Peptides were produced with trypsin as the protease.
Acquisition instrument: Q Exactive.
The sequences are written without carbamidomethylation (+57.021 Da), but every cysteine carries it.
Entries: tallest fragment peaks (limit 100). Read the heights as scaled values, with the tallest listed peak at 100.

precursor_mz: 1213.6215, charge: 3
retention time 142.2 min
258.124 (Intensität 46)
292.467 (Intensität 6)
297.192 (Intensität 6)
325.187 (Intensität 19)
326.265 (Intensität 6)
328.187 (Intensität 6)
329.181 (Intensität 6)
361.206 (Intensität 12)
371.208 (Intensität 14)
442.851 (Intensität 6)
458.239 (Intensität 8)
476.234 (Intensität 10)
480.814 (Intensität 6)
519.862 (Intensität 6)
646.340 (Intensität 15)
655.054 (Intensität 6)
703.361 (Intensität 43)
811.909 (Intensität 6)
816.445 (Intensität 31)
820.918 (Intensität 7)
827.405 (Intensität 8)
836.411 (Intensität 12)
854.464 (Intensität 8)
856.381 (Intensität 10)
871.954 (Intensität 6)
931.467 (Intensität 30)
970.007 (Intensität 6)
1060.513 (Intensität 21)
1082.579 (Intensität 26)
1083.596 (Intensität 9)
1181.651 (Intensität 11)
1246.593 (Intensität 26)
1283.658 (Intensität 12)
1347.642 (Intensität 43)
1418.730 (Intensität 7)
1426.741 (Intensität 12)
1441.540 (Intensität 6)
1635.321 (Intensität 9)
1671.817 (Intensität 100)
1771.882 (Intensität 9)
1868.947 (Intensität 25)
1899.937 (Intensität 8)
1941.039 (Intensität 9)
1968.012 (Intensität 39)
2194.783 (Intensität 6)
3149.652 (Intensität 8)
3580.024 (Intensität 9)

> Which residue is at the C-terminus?
K (lysine).

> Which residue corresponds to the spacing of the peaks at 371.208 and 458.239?
Subtraction gives 87.031, which matches the residue mass of serine (S) (87.032).

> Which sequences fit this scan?
WALSQSNPSALRETVVEVPNITWEDIGGLDDVK
Confidence in the match: firm

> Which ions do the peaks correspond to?
258.124 (b_2), 325.187 (int PNI), 328.187 (int VVE), 329.181 (int LSQ), 361.206 (y_3), 371.208 (b_3), 458.239 (b_4), 476.234 (y_4), 646.340 (y_6), 703.361 (y_7), 811.909 (b_15-H2O++), 816.445 (y_8), 820.918 (b_15++), 827.405 (y_15-H2O++), 836.411 (y_15++), 931.467 (y_9), 1060.513 (y_10), 1246.593 (y_11), 1347.642 (y_12), 1426.741 (y_26++), 1671.817 (y_15), 1868.947 (b_17), 1899.937 (y_17), 1968.012 (b_18)